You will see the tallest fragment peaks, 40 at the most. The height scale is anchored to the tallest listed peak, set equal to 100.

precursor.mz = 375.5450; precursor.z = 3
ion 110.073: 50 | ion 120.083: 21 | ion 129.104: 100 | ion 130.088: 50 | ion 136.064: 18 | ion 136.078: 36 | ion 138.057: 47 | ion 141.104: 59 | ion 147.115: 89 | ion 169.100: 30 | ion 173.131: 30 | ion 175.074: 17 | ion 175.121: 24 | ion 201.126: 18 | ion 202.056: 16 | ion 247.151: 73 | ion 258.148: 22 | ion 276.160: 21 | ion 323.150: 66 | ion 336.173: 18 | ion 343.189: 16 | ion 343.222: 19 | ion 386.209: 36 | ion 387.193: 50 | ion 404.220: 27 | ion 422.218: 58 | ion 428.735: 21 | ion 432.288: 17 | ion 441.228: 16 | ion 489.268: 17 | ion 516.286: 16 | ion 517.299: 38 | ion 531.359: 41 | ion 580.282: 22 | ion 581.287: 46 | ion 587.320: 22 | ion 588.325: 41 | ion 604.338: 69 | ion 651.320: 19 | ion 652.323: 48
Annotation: 110.073 -> Imm-H, 129.104 -> y(1)-H2O, 130.088 -> y(1)-NH3, 147.115 -> y(1), 258.148 -> y(2)-H2O, 276.160 -> y(2), 323.150 -> b(3), 386.209 -> y(3)-H2O, 387.193 -> y(3)-NH3, 404.220 -> y(3), 422.218 -> b(4), 517.299 -> y(4), 604.338 -> y(5)
Best hit: ANHVVSLQEK
Probability correct: 99%
Molecular formula: C48H81N15O16
Theoretical neutral mass: 1123.5986 Da
Precursor error: +13.0 ppm
Share of listed intensity explained: 47%
Bond coverage: 7 of 9
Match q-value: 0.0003
Taxon: Carnobacterium maltaromaticum

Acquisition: The sample: material: bacterial cells; medium: meat simulation medium; time: exponential growth phase. Proteolytic enzyme: trypsin. Instrument: Q Exactive HF-X (fragmentation by HCD).